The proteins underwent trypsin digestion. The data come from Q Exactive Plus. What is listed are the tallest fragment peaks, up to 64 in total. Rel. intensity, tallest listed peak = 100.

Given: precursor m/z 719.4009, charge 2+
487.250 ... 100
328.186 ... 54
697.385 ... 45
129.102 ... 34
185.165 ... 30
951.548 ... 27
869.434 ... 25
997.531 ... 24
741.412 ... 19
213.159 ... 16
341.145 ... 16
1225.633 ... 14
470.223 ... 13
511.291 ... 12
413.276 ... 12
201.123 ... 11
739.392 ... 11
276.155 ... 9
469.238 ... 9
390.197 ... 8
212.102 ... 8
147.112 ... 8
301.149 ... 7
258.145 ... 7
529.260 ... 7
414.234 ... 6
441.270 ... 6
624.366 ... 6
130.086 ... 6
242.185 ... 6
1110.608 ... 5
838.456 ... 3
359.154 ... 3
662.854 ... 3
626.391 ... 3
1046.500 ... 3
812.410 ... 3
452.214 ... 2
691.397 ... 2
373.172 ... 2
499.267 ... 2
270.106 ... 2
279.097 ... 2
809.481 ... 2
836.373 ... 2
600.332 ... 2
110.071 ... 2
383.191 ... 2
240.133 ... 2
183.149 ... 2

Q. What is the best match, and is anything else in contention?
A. LVDIKGDPIPNEK
Estimated confidence: almost certain, 99%

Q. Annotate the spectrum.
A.
- 487.250: y4
- 328.186: b3
- 697.385: y6
- 129.102: y1-H2O
- 185.165: a2
- 951.548: b9
- 869.434: y8
- 997.531: y9
- 741.412: b7
- 213.159: b2
- 341.145: int PNE
- 1225.633: y11
- 470.223: y4-NH3
- 413.276: a4
- 276.155: y2
- 469.238: y4-H2O
- 390.197: y3
- 212.102: int PN
- 147.112: y1
- 301.149: int KGD
- 258.145: y2-H2O
- 414.234: int DIKG
- 441.270: b4
- 130.086: y1-NH3
- 242.185: int IK
- 1110.608: y10
- 662.854: y12^2
- 626.391: b6
- 812.410: y7
- 373.172: y3-NH3
- 499.267: y9^2
- 270.106: int GDP
- 600.332: y5
- 383.191: int GDPI

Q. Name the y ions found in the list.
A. y1, y2, y3, y4, y5, y6, y7, y8, y9, y10, y11 and y12.